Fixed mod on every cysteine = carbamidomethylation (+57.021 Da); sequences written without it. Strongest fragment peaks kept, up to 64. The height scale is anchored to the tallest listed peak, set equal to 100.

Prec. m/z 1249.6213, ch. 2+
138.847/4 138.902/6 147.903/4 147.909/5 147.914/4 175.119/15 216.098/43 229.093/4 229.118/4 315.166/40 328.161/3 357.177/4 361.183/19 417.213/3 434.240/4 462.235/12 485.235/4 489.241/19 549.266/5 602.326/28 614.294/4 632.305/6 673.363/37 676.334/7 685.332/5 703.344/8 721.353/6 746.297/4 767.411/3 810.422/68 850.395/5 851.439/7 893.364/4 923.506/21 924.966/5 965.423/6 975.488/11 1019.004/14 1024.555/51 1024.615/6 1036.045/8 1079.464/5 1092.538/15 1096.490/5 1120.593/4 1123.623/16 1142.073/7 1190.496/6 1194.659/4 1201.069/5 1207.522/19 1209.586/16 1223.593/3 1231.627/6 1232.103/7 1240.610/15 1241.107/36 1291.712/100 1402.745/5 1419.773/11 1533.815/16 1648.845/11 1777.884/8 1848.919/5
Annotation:
y(1)	175.119
y(3)	361.183
y(4)	489.241
y(5)	602.326
y(6)	673.363
y(7)	810.422
y(8)	923.506
y(9)	1024.555
y(10)	1123.623
y(11)	1194.659
y(12)	1291.712
y(13)	1419.773
y(14)	1533.815
y(14)++	767.411
y(15)	1648.845
y(16)	1777.884
y(17)	1848.919
y(17)++	924.966
y(18)++	975.488
y(19)++	1019.004
y(20)++	1092.538
y(21)++	1142.073
b(2)	216.098
b(3)	315.166
b(4)	462.235
b(5)	549.266
b(7)	721.353
b(8)	850.395
b(9)	965.423
b(10)	1079.464
b(11)	1207.522
y(13)-NH3	1402.745
b(6)-H2O	632.305
b(7)-H2O	703.344
b(11)-NH3	1190.496
a(4)	434.240
precursor-H2O++	1240.610
precursor-NH3++	1241.107
ID: SQVFSTAEDNQPAVTIHALQGER (confidence 0.99)
Modifications: none; Formula: C106H168N32O38; Calculated monoisotopic mass: 2497.2197 Da; Intensity explained: 84%; Organism: Sulfurospirillum multivorans; Order not shown by the fragments: S1-Q2, G21-E22

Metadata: Species in the dataset: Sulfurospirillum multivorans and Sulfurospirillum cavolei NBRC 109482. Conditions of this sample: material: cells; extract: crude extract, short SDS gel cleanup. Enzyme: trypsin. MS/MS on Orbitrap Fusion, fragmentation by HCD.